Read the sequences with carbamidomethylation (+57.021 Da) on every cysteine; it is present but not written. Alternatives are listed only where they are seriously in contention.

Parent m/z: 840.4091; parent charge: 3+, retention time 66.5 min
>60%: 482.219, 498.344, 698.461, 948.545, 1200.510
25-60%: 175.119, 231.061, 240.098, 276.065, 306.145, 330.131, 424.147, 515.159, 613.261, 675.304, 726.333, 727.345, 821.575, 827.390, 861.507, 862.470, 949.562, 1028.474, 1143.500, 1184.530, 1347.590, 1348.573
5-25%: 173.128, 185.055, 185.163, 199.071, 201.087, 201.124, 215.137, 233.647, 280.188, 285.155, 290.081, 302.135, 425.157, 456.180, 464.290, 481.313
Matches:
1. EAAWNRPGWDECVSYTVPLIR (0.90)
Share of listed intensity explained: 24% | Bond coverage: 6 of 20 | Protein match: NIPSNAP domain-containing protein (RRG08_010217, A0AAE1DML0) | Observed mass: 2518.205 Da | Order taken from the database: E1-A2, A3-V13, T16-V17, P18-I20
Ion assignments:
m/z 175.119: y1
m/z 201.087: b2
m/z 481.313: y4-NH3
m/z 498.344: y4
m/z 698.461: y6
m/z 861.507: y7
m/z 948.545: y8

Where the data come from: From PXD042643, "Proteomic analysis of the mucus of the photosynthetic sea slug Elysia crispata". Sampled organism(s): Elysia crispata. Digestion enzyme: trypsin. Precursors were fragmented using HCD; instrument: Q Exactive.